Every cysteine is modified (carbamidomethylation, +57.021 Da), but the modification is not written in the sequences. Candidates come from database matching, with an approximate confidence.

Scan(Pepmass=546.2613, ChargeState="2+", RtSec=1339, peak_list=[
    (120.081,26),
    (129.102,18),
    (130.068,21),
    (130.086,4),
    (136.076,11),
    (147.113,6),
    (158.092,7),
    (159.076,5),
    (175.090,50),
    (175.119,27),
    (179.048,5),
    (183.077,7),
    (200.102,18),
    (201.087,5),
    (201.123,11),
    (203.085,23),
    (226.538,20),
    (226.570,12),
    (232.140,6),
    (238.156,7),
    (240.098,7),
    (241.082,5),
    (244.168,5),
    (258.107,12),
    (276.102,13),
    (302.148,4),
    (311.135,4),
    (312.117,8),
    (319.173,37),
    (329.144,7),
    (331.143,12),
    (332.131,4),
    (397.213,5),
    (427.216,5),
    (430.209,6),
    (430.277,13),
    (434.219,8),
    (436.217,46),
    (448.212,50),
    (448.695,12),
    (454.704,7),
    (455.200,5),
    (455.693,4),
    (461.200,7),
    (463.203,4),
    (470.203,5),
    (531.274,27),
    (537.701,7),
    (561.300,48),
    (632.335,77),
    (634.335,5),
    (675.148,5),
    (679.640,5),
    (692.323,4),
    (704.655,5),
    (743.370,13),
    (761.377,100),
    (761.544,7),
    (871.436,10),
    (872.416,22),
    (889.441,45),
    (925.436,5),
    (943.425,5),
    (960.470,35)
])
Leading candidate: MAQEALESGR
Probability correct: 99%
PTMs: none
Formula: C43H74N14O17S
Calculated mass: 1090.5077 Da
Bond coverage: 9 of 9
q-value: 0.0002
From protein: Pyrimidine-nucleoside phosphorylase (deoA, A0ABX5QTC5)
Stretches of unproven order: none
Ion assignments: 158.092: y1-NH3; 175.090: a2; 175.119: y1; 183.077: int EA-H2O; 200.102: int AQ; 201.087: int EA; 203.085: b2; 232.140: y2; 240.098: int QE-H2O; 258.107: int QE; 302.148: y3-NH3; 311.135: int AQE-H2O; 319.173: y3; 329.144: int AQE; 331.143: b3; 430.209: y4-H2O; 436.217: y8-H2O^2+; 448.212: y4; 561.300: y5; 632.335: y6; 743.370: y7-H2O; 761.377: y7; 871.436: y8-H2O; 872.416: y8-NH3; 889.441: y8; 960.470: y9

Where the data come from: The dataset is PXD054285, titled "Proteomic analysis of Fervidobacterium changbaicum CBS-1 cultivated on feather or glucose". Sample organism: Fervidobacterium changbaicum. Protein digestion was performed with trypsin. Analysis was carried out on Orbitrap Exploris 480.